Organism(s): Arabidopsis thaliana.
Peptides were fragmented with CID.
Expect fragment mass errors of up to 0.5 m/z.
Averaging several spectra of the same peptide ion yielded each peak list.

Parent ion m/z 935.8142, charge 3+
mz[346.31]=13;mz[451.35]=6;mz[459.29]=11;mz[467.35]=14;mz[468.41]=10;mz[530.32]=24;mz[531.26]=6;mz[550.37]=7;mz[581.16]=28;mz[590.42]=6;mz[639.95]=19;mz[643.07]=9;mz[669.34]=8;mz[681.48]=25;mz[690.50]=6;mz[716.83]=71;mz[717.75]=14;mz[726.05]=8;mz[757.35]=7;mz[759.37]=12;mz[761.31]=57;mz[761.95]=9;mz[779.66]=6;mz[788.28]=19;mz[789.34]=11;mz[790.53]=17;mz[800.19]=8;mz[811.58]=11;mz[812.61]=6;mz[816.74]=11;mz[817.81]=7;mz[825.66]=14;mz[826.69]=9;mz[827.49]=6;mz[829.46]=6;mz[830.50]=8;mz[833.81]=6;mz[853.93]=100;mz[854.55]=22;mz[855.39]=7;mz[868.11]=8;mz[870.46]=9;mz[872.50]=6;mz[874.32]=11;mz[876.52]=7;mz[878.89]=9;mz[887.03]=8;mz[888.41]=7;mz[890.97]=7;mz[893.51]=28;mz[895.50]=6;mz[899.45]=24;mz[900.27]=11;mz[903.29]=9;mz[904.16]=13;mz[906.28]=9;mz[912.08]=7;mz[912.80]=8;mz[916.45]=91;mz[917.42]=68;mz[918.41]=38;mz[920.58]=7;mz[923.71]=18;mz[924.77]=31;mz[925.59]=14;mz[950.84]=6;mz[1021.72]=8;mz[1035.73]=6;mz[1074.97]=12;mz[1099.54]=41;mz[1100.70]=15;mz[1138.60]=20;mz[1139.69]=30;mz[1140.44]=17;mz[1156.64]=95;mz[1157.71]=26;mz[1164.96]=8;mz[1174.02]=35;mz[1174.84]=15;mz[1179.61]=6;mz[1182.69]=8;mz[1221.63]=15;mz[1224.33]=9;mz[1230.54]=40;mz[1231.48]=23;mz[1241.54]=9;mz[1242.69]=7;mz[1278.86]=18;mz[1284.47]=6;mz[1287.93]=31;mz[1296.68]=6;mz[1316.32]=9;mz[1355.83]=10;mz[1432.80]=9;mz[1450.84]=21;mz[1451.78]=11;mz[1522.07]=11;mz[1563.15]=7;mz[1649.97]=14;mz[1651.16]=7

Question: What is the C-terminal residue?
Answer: Arginine, i.e. R.

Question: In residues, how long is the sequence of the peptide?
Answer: Residues: 26.

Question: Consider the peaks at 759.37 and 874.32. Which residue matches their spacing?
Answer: With a residue mass of 115.03, aspartate (D) matches the gap of 114.95.

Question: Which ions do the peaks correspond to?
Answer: y3 = 346.31, y4 = 459.29, y5 = 530.32, y7 = 759.37, y8 = 874.32, y10 = 1099.54, y10++ = 550.37, y11 = 1156.64, y12++ = 643.07, y13 = 1355.83, b6 = 893.51, b10 = 1179.61, b13 = 1450.84, b13++ = 726.05, b14++ = 761.31, b15 = 1649.97, b15++ = 825.66, b16++ = 853.93, b22++ = 1174.02, b23++ = 1230.54, b24++ = 1287.93, b25++ = 1316.32, y13-H2O++ = 669.34, b13-H2O = 1432.80, b13-H2O++ = 716.83, b23-H2O++ = 1221.63, b21++ or y11-H2O = 1138.60, b24-H2O++ or b11 = 1278.86, y5 isotope = 531.26, y10 isotope = 1100.70, y11 isotope = 1157.71, b13 isotope = 1451.78, b15 isotope = 1651.16

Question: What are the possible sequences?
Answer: (itraq8)-ASTSEIGASAVTAAQGPQDTQALNGR
Conf.: 99%
Also possible: none

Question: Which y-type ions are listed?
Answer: y3, y4, y5, y7, y8, y10, y11, y12 and y13.

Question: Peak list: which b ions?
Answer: b6, b10, b13, b14, b15, b16, b22, b23, b24 and b25.

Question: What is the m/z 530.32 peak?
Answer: You are looking at y5 at m/z 530.32, which corresponds to the last 5 residues (ALNGR), charge 1+.